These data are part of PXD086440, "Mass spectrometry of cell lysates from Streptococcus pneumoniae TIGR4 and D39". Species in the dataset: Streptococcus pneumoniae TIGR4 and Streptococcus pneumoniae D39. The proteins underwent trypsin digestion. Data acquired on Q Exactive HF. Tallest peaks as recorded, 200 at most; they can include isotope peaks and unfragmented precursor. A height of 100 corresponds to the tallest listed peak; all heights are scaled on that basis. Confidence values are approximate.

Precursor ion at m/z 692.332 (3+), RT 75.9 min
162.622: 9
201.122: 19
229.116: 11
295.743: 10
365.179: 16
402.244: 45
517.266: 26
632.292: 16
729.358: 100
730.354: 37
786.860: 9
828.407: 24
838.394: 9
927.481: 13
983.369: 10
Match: VEADANGWGTFVVPDDIGGR
Conf.: high
Other contenders: none in contention
Molecular formula: C91H135N25O31
Matched intensity: 79%
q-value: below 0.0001
Observed mass: 2073.974 Da
Fragment assignments: 201.122 is a2+, 229.116 is b2+, 365.179 is y7++, 402.244 is y4+, 517.266 is y5+, 632.292 is y6+, 729.358 is y7+, 786.860 is y15-NH3++, 828.407 is y8+, 927.481 is y9+